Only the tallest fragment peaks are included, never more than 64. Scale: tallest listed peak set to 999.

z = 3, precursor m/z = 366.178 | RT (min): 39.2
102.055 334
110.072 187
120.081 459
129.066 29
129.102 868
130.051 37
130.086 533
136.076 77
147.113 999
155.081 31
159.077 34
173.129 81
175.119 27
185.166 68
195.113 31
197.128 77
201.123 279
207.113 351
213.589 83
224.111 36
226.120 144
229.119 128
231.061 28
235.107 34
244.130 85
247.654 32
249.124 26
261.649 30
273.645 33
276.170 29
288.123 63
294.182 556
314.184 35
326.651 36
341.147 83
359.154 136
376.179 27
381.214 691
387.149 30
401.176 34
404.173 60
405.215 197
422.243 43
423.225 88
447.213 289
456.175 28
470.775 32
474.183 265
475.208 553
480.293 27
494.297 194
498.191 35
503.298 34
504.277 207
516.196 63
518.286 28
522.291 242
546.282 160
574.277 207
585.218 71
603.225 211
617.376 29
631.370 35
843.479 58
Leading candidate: DKDDELSFK [90%]
Mods: none
Elemental formula: C47H73N11O19
Calculated mass: 1095.5084 Da
Matched intensity: 65%
Bonds covered: 7 of 8
Neutral mass: 1095.512 Da
Labelled peaks: E immonium = 102.055, F immonium = 120.081, y1-H2O = 129.102, y1-NH3 = 130.086, y1 = 147.113, LS-CO internal = 173.129, LS internal = 201.123, SF-CO internal = 207.113, b2-H2O = 226.120, DD internal = 231.061, SF internal = 235.107, b2 = 244.130, y4^2 = 247.654, y2-H2O = 276.170, y2 = 294.182, b3-H2O = 341.147, b3 = 359.154, y3 = 381.214, b4-H2O = 456.175, b4 = 474.183, y4 = 494.297, b5-H2O = 585.218, b5 = 603.225

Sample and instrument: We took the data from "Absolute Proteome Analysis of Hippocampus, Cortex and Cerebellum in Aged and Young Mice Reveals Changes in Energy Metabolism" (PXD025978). Source organism: Mus musculus. Recorded for this sample: strain: C57BL/10J; extract: SDS lysate, MED FASP LysC and trypsin digest. Proteins were digested with trypsin. The fragmentation method was HCD, and the measurements were made on Q Exactive HF.